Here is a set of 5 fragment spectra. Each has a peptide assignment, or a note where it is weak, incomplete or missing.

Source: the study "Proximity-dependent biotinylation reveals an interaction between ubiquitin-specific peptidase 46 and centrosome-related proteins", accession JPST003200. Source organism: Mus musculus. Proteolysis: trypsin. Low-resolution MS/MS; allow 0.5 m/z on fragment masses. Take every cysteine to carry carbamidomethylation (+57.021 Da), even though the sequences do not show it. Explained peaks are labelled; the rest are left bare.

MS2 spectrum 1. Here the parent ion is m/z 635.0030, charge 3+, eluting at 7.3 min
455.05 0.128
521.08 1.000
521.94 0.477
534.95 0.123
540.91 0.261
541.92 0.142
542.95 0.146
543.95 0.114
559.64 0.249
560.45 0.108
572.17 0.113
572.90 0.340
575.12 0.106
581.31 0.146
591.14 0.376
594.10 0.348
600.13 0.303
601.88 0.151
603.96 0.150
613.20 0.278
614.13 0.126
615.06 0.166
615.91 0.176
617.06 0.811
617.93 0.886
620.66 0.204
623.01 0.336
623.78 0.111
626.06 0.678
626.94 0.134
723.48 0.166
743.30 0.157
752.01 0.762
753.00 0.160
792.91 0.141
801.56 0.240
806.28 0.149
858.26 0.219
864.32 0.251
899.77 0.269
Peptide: no reliable match

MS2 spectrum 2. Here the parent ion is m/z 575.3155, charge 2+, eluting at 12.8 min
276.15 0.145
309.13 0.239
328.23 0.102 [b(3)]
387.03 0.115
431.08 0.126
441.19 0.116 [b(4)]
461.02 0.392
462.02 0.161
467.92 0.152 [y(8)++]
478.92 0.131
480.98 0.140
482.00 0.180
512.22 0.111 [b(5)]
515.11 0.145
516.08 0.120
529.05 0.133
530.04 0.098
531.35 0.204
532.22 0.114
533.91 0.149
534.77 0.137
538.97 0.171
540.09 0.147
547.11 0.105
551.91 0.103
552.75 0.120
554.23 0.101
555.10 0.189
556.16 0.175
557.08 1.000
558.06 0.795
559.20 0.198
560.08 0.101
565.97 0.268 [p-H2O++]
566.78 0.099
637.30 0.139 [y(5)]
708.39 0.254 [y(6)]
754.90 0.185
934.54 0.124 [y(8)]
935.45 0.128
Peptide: TLLLAFDNNK selected as M+1
Probability correct: 0.30
Other candidates: -

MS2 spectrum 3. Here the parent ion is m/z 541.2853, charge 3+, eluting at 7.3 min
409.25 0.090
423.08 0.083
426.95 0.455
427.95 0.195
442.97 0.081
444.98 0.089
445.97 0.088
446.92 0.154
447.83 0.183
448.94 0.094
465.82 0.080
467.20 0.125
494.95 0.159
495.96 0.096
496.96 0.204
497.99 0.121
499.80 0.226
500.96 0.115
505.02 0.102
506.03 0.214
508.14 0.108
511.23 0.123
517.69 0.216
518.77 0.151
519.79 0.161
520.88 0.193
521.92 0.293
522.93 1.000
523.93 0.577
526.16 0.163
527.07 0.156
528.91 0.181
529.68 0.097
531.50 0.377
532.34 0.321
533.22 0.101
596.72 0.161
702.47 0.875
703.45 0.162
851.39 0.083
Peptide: unidentified

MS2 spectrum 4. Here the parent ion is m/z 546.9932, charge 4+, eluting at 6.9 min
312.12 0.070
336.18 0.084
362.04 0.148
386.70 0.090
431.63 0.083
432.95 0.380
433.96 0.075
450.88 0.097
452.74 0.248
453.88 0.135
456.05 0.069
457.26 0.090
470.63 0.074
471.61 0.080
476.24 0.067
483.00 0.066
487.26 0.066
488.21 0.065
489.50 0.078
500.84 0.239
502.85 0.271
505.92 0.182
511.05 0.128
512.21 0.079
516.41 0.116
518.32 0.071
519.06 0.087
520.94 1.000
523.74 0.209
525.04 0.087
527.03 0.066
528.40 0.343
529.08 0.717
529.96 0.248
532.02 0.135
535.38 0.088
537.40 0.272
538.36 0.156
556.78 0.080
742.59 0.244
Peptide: not identified

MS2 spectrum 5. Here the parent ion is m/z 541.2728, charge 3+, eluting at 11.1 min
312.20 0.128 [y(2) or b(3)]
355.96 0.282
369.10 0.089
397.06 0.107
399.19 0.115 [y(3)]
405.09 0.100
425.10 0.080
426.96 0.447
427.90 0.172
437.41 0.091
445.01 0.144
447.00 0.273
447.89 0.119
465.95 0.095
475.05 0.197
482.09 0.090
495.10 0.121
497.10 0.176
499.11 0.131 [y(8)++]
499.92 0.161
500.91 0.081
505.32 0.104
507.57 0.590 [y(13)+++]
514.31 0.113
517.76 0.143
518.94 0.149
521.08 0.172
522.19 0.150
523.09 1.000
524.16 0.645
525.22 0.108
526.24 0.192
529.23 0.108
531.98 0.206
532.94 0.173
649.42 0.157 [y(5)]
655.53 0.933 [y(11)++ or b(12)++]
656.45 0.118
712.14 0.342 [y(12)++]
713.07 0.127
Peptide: TPLPSEFSLSYSHR selected as M+1
Probability correct: 0.75
Other candidates: -